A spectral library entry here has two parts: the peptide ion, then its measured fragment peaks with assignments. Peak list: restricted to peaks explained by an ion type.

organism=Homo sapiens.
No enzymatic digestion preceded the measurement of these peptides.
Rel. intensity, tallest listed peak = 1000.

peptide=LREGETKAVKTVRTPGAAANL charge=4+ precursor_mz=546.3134
• 229.117,236 y2-NH3
• 434.238,530 b8-H2O++
• 443.242,604 b8++
• 492.776,284 b9++
• 556.823,311 b10++
• 575.332,384 b16+++
• 585.294,439 b5
• 599.010,1000 b17+++
• 622.689,981 b18+++
• 646.368,258 b19+++
• 684.387,215 b20+++
• 686.346,378 b6
• 814.439,463 b7
• 885.485,268 b8
• 898.012,597 b17++
• 933.530,483 b18++
• 969.048,254 b19++
• 984.544,251 b9
Confidence: near certain